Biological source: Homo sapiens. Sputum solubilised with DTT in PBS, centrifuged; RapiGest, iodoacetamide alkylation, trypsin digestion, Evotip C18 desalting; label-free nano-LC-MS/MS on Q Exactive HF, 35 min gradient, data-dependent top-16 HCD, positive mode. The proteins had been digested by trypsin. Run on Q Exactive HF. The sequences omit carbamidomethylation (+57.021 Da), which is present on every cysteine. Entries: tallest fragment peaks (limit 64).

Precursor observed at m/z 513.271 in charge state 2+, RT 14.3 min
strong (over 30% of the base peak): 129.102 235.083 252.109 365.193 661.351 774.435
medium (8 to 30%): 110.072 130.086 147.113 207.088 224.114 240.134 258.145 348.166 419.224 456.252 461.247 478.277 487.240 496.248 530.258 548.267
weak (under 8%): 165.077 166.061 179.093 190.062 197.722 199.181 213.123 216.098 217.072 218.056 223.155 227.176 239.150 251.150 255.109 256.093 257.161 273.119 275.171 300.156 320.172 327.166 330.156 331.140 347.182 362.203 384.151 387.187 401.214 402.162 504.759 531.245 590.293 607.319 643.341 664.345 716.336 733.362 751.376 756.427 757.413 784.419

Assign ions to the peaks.
b2 (252.109); b2-NH3 (235.083); y7 (774.435); b3 (365.193); y1-H2O (129.102); y6 (661.351); immonium H (110.072); y4 (419.224); y5 (548.267); y1 (147.113); b3-NH3 (348.166); y2-NH3 (258.145); y1-NH3 (130.086); a2 (224.114); y8++ (456.252); b4 (478.277); y5-H2O (530.258); b4-NH3 (461.247); parent-NH3++ (504.759); int(HL) (251.150); b5 (607.319); y2-H2O (257.161); b3-H2O (347.182); y3 (362.203); y2 (275.171); int(HL-CO) (223.155); y4-H2O (401.214); b7 (751.376); b7-H2O (733.362); y7-NH3 (757.413); int(LI) (227.176); int(LI-CO) (199.181); int(SQ) (216.098); y7-H2O (756.427); b6 (664.345); b5-NH3 (590.293); int(EGSQ) (402.162); int(GSQ-H2O) (255.109); int(GSQ) (273.119); int(IEG) (300.156); y6-H2O (643.341); int(IEGS) (387.187); y5-NH3 (531.245)

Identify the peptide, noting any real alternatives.
NHLIEGSQK (prob. 99%)

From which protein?
Secretoglobin family 3A member 1 (SCGB3A1, Q96QR1), residues 69 to 77.

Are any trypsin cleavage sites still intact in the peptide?
No site was missed.

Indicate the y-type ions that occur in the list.
y1, y2, y3, y4, y5, y6, y7 and y8.